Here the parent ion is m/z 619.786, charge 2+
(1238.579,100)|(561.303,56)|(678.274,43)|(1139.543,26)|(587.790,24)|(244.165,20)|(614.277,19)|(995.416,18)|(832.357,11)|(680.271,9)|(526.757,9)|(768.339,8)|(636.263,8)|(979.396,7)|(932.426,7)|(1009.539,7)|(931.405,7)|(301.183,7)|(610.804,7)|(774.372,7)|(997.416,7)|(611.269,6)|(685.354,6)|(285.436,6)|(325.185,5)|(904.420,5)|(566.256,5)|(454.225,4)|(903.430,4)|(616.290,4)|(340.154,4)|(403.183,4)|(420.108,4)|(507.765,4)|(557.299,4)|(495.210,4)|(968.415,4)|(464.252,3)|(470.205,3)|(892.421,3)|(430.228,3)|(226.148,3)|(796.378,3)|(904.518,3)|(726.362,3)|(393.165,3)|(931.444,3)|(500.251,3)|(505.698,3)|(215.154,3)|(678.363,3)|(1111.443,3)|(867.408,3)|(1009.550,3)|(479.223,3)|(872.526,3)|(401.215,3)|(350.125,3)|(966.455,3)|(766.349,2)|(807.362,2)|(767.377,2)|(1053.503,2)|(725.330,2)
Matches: {"RQM(ox)MDPGYPK": "medium, 75%", "RQMM(ox)DPGYPK": "very low, 20%"}
Localization is not certain.
From protein: Macrophage metalloelastase (MMP12, P39900)
Protein positions: 407-416
Taxon: Homo sapiens
Explained peaks, assuming the first:
244.165: y2
464.252: y4
561.303: y5
587.790: parent-CH4SO^2
611.269: parent-NH3^2
614.277: b5-CH4SO
678.274: b5
807.362: y7
832.357: b7
931.405: b8-CH4SO
995.416: b8

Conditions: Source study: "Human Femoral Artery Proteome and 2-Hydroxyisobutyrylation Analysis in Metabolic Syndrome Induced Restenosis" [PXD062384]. The analysed material came from Homo sapiens. Enzyme: trypsin. The instrument in this experiment was timsTOF Pro. The peak lists were processed by MaxQuant, which moves fragments of known charge to their 1+ m/z.